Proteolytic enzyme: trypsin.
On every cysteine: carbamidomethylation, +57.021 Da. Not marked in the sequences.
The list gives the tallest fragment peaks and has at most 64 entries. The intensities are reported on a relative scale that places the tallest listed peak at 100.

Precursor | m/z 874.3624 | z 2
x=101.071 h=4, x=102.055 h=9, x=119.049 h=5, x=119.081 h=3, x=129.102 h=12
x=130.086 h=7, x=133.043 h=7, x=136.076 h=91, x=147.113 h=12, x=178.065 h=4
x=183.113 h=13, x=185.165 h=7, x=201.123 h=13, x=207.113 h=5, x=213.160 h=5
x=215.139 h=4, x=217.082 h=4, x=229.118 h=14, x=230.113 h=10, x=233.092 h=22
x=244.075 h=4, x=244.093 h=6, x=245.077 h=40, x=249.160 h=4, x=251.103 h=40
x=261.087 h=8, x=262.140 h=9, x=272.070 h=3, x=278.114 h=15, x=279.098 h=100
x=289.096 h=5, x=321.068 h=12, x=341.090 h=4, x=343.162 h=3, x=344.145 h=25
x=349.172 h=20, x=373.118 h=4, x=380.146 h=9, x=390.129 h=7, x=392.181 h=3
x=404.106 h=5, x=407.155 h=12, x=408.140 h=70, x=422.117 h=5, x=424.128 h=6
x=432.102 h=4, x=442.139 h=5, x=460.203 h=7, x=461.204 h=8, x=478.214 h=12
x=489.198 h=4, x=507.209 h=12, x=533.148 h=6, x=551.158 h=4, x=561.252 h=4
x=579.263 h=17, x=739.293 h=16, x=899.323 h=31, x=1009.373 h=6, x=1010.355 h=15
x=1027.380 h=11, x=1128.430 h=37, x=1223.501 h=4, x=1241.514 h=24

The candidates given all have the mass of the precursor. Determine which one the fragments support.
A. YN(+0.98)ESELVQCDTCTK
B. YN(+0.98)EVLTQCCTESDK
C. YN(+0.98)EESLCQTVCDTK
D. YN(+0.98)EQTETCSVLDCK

B
Matched b and y ions per candidate: 3 for A, 13 for B, 3 for C and 4 for D.

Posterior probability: 0.98
Explained peaks:
101.07 → imm Q
102.06 → imm E
129.10 → y_1-18
130.09 → y_1-17
133.04 → imm C(cam)
136.08 → imm Y
147.11 → y_1
185.17 → int VL-28
201.12 → int EV-28
213.16 → int VL
215.14 → int LT
217.08 → int ES
229.12 → int EV
230.11 → int TQ
245.08 → int N(+0.98)E
251.10 → a_2
261.09 → b_2-18
262.14 → y_2
279.10 → b_2
289.10 → int QC
321.07 → int CC
344.15 → int N(+0.98)EV
349.17 → y_3
380.15 → a_3
390.13 → b_3-18
404.11 → int CCT-18
408.14 → b_3
422.12 → int CCT
460.20 → y_4-18
478.21 → y_4
489.20 → b_4-18
507.21 → b_4
551.16 → int CCTE
561.25 → y_5-18
579.26 → y_5
739.29 → y_6
899.32 → y_7
1009.37 → y_8-18
1010.36 → y_8-17
1027.38 → y_8
1128.43 → y_9
1223.50 → y_10-18
1241.51 → y_10